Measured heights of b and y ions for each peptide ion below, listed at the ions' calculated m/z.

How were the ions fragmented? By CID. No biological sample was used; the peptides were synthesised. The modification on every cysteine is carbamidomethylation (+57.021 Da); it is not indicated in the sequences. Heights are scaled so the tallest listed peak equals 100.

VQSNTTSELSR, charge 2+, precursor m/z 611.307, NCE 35
m/z 175.119, Int. 1 = y1
m/z 228.134, Int. 21 = b2
m/z 262.151, Int. 6 = y2
m/z 315.166, Int. 4 = b3
m/z 375.235, Int. 5 = y3
m/z 429.209, Int. 2 = b4
m/z 454.228, Int. 1 = y8++
m/z 497.744, Int. 1 = y9++
m/z 504.278, Int. 5 = y4
m/z 530.257, Int. 4 = b5
m/z 561.773, Int. 12 = y10++
m/z 591.310, Int. 11 = y5
m/z 631.305, Int. 1 = b6
m/z 692.357, Int. 14 = y6
m/z 718.337, Int. 1 = b7
m/z 793.405, Int. 10 = y7
m/z 847.379, Int. 2 = b8
m/z 907.448, Int. 12 = y8
m/z 960.463, Int. 2 = b9
m/z 994.480, Int. 100 = y9
m/z 1047.495, Int. 1 = b10
m/z 1122.539, Int. 1 = y10

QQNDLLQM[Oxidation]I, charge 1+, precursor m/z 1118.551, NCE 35
m/z 407.196, Int. 76 = y3
m/z 486.194, Int. 5 = b4
m/z 520.280, Int. 67 = y4
m/z 599.278, Int. 48 = b5
m/z 633.364, Int. 52 = y5
m/z 712.362, Int. 96 = b6
m/z 748.391, Int. 7 = y6
m/z 840.421, Int. 85 = b7
m/z 862.434, Int. 45 = y7
m/z 987.456, Int. 100 = b8
m/z 990.492, Int. 11 = y8

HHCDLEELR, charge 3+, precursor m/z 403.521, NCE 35
m/z 144.605, Int. 1 = y2++
m/z 175.119, Int. 23 = y1
m/z 209.126, Int. 2 = y3++
m/z 218.082, Int. 3 = b3++
m/z 275.595, Int. 98 = b4++
m/z 288.203, Int. 62 = y2
m/z 330.190, Int. 19 = y5++
m/z 332.137, Int. 58 = b5++
m/z 396.658, Int. 91 = b6++
m/z 417.246, Int. 73 = y3
m/z 435.156, Int. 3 = b3
m/z 461.180, Int. 38 = b7++
m/z 467.719, Int. 19 = y7++
m/z 517.722, Int. 4 = b8++
m/z 536.248, Int. 1 = y8++
m/z 546.288, Int. 100 = y4
m/z 550.183, Int. 66 = b4
m/z 659.372, Int. 23 = y5
m/z 663.267, Int. 18 = b5
m/z 774.399, Int. 2 = y6
m/z 792.309, Int. 3 = b6

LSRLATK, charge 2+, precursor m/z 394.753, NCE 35
m/z 147.113, Int. 33 = y1
m/z 201.123, Int. 9 = b2
m/z 235.658, Int. 1 = b4++
m/z 248.160, Int. 20 = y2
m/z 271.176, Int. 1 = b5++
m/z 294.695, Int. 3 = y5++
m/z 319.198, Int. 6 = y3
m/z 321.700, Int. 2 = b6++
m/z 338.211, Int. 18 = y6++
m/z 357.224, Int. 12 = b3
m/z 432.282, Int. 7 = y4
m/z 470.309, Int. 10 = b4
m/z 541.346, Int. 57 = b5
m/z 588.383, Int. 12 = y5
m/z 642.393, Int. 100 = b6
m/z 675.415, Int. 19 = y6

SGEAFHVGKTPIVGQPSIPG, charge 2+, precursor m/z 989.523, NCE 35
m/z 286.176, Int. 1 = y3
m/z 345.140, Int. 1 = b4
m/z 373.208, Int. 1 = y4
m/z 470.261, Int. 4 = y5
m/z 492.209, Int. 1 = b5
m/z 556.280, Int. 1 = b11++
m/z 597.348, Int. 1 = y12++
m/z 598.320, Int. 1 = y6
m/z 612.822, Int. 1 = b12++
m/z 629.268, Int. 3 = b6
m/z 655.341, Int. 1 = y7
m/z 662.356, Int. 1 = b13++
m/z 728.336, Int. 8 = b7
m/z 743.922, Int. 1 = y15++
m/z 754.896, Int. 5 = b15++
m/z 785.358, Int. 2 = b8
m/z 803.423, Int. 1 = b16++
m/z 817.457, Int. 2 = y16++
m/z 846.939, Int. 6 = b17++
m/z 852.975, Int. 2 = y17++
m/z 867.493, Int. 1 = y9
m/z 903.481, Int. 100 = b18++
m/z 913.453, Int. 3 = b9
m/z 917.497, Int. 1 = y18++
m/z 952.007, Int. 2 = b19++
m/z 964.546, Int. 3 = y10
m/z 1014.500, Int. 3 = b10
m/z 1065.594, Int. 1 = y11
m/z 1111.553, Int. 1 = b11
m/z 1193.689, Int. 1 = y12
m/z 1224.637, Int. 4 = b12
m/z 1250.710, Int. 5 = y13
m/z 1323.706, Int. 8 = b13
m/z 1349.779, Int. 2 = y14
m/z 1380.727, Int. 1 = b14
m/z 1486.838, Int. 1 = y15
m/z 1508.786, Int. 10 = b15
m/z 1605.838, Int. 1 = b16
m/z 1692.870, Int. 1 = b17
m/z 1805.954, Int. 1 = b18

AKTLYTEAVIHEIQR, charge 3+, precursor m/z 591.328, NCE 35
m/z 175.119, Int. 1 = y1
m/z 200.139, Int. 8 = b2
m/z 207.639, Int. 1 = b4++
m/z 273.156, Int. 1 = y4++
m/z 289.171, Int. 1 = b5++
m/z 301.187, Int. 2 = b3
m/z 303.178, Int. 2 = y2
m/z 341.685, Int. 7 = y5++
m/z 398.227, Int. 6 = y6++
m/z 404.216, Int. 2 = b7++
m/z 414.271, Int. 2 = b4
m/z 416.262, Int. 5 = y3
m/z 447.761, Int. 2 = y7++
m/z 483.280, Int. 7 = y8++
m/z 489.269, Int. 1 = b9++
m/z 545.304, Int. 13 = y4
m/z 547.801, Int. 4 = y9++
m/z 577.334, Int. 4 = b5
m/z 598.325, Int. 2 = y10++
m/z 614.340, Int. 3 = b11++
m/z 678.382, Int. 1 = b6
m/z 678.862, Int. 3 = b12++
m/z 679.857, Int. 15 = y11++
m/z 682.363, Int. 16 = y5
m/z 735.404, Int. 1 = b13++
m/z 736.399, Int. 39 = y12++
m/z 786.923, Int. 100 = y13++
m/z 795.447, Int. 8 = y6
m/z 799.433, Int. 3 = b14++
m/z 807.425, Int. 3 = b7
m/z 878.462, Int. 2 = b8
m/z 894.516, Int. 3 = y7
m/z 965.553, Int. 2 = y8
m/z 977.530, Int. 2 = b9
m/z 1090.614, Int. 1 = b10
m/z 1094.595, Int. 1 = y9
m/z 1195.643, Int. 1 = y10
m/z 1358.706, Int. 1 = y11

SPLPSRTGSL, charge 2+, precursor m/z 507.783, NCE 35
m/z 185.092, Int. 6 = b2
m/z 219.134, Int. 1 = y2
m/z 267.156, Int. 1 = y5++
m/z 276.155, Int. 1 = y3
m/z 298.176, Int. 25 = b3
m/z 310.672, Int. 1 = y6++
m/z 319.685, Int. 1 = b6++
m/z 359.198, Int. 15 = y7++
m/z 370.208, Int. 1 = b7++
m/z 377.203, Int. 1 = y4
m/z 395.229, Int. 1 = b4
m/z 398.719, Int. 1 = b8++
m/z 415.740, Int. 45 = y8++
m/z 442.235, Int. 12 = b9++
m/z 464.267, Int. 5 = y9++
m/z 533.304, Int. 1 = y5
m/z 620.336, Int. 4 = y6
m/z 638.362, Int. 2 = b6
m/z 717.389, Int. 100 = y7
m/z 739.410, Int. 1 = b7
m/z 796.431, Int. 1 = b8
m/z 830.473, Int. 9 = y8
m/z 883.463, Int. 1 = b9
m/z 927.526, Int. 1 = y9

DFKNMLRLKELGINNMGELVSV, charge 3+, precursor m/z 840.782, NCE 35
m/z 253.124, Int. 1 = b4++
m/z 263.103, Int. 1 = b2
m/z 304.187, Int. 1 = y3
m/z 375.186, Int. 1 = b6++
m/z 391.198, Int. 1 = b3
m/z 417.271, Int. 1 = y4
m/z 453.237, Int. 1 = b7++
m/z 505.241, Int. 1 = b4
m/z 546.313, Int. 1 = y5
m/z 573.826, Int. 1 = b9++
m/z 603.335, Int. 1 = y6
m/z 636.281, Int. 1 = b5
m/z 638.348, Int. 2 = b10++
m/z 694.890, Int. 4 = b11++
m/z 723.400, Int. 2 = b12++
m/z 734.375, Int. 14 = y7
m/z 749.365, Int. 1 = b6
m/z 751.898, Int. 2 = y14++
m/z 779.942, Int. 12 = b13++
m/z 808.440, Int. 2 = y15++
m/z 848.418, Int. 1 = y8
m/z 886.490, Int. 2 = y16++
m/z 893.985, Int. 5 = b15++
m/z 905.466, Int. 1 = b7
m/z 943.032, Int. 1 = y17++
m/z 959.505, Int. 9 = b16++
m/z 962.461, Int. 2 = y9
m/z 988.016, Int. 3 = b17++
m/z 1008.553, Int. 1 = y18++
m/z 1018.550, Int. 1 = b8
m/z 1052.537, Int. 32 = b18++
m/z 1065.574, Int. 5 = y19++
m/z 1075.545, Int. 1 = y10
m/z 1109.080, Int. 61 = b19++
m/z 1129.622, Int. 1 = y20++
m/z 1132.567, Int. 1 = y11
m/z 1146.645, Int. 2 = b9
m/z 1158.614, Int. 100 = b20++
m/z 1202.130, Int. 7 = b21++
m/z 1203.156, Int. 4 = y21++
m/z 1245.651, Int. 1 = y12
m/z 1275.688, Int. 1 = b10
m/z 1374.693, Int. 1 = y13
m/z 1388.772, Int. 1 = b11
m/z 1445.793, Int. 1 = b12
m/z 1502.788, Int. 1 = y14
m/z 1558.877, Int. 1 = b13
m/z 1615.872, Int. 1 = y15
m/z 1672.920, Int. 1 = b14
m/z 1786.963, Int. 1 = b15

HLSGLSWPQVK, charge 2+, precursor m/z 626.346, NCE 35
m/z 246.181, Int. 2 = y2
m/z 251.150, Int. 32 = b2
m/z 329.190, Int. 1 = y5++
m/z 338.182, Int. 3 = b3
m/z 372.706, Int. 1 = y6++
m/z 374.240, Int. 1 = y3
m/z 391.203, Int. 1 = b7++
m/z 395.204, Int. 2 = b4
m/z 429.248, Int. 1 = y7++
m/z 439.730, Int. 1 = b8++
m/z 457.758, Int. 1 = y8++
m/z 471.293, Int. 21 = y4
m/z 503.759, Int. 2 = b9++
m/z 508.288, Int. 7 = b5
m/z 553.293, Int. 2 = b10++
m/z 557.816, Int. 2 = y10++
m/z 595.320, Int. 7 = b6
m/z 657.372, Int. 7 = y5
m/z 744.404, Int. 14 = y6
m/z 781.399, Int. 14 = b7
m/z 857.488, Int. 3 = y7
m/z 878.452, Int. 1 = b8
m/z 914.509, Int. 18 = y8
m/z 1001.541, Int. 100 = y9
m/z 1006.510, Int. 6 = b9
m/z 1105.579, Int. 6 = b10
m/z 1114.625, Int. 14 = y10

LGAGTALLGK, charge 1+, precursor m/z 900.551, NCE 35
m/z 299.171, Int. 4 = b4
m/z 317.218, Int. 16 = y3
m/z 400.219, Int. 5 = b5
m/z 430.302, Int. 56 = y4
m/z 471.256, Int. 28 = b6
m/z 501.340, Int. 33 = y5
m/z 584.340, Int. 100 = b7
m/z 602.387, Int. 16 = y6
m/z 659.409, Int. 45 = y7
m/z 697.424, Int. 79 = b8
m/z 730.446, Int. 49 = y8
m/z 754.446, Int. 25 = b9
m/z 787.467, Int. 19 = y9